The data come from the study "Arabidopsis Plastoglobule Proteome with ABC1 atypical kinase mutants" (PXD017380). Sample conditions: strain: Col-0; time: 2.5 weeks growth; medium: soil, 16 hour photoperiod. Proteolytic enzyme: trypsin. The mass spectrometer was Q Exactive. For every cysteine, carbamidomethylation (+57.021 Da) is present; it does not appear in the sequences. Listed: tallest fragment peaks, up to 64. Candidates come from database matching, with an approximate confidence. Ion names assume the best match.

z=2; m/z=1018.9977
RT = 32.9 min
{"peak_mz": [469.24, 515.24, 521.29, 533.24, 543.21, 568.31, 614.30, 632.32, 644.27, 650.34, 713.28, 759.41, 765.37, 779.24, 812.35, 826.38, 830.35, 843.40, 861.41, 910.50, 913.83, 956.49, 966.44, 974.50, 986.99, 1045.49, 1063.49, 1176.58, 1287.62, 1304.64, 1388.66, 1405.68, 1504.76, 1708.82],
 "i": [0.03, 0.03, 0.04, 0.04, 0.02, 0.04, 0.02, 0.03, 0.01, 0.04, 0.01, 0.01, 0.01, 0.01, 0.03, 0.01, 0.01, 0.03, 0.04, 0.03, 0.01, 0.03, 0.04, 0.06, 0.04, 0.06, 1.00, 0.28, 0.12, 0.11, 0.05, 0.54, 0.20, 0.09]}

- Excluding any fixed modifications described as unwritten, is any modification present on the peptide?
  Yes, the peptide has oxidation on M6.

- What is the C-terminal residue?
  K, lysine.

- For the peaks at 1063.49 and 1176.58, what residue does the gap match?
  Gap: 113.09 | Match: leucine or isoleucine (L/I) | Residue mass: 113.08

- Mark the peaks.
  y5 at 521.29; y6 at 650.34; y7 at 765.37; y9 at 966.44; y10 at 1063.49; y11 at 1176.58; y12 at 1304.64; y13 at 1405.68; y14 at 1504.76; y16 at 1708.82; b6 at 533.24; b7 at 632.32; b9 at 861.41; b10 at 974.50; y10-H2O at 1045.49; y12-NH3 at 1287.62; y13-NH3 at 1388.66; b6-CH4SO at 469.24; b7-H2O at 614.30; b9-H2O at 843.40; b10-CH4SO at 910.50; b10-H2O at 956.49; PSNDE internal at 543.21

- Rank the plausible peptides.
  GSALGM[Oxidation]VTQLPSNDETSVSK
Estimated confidence: firm, 99%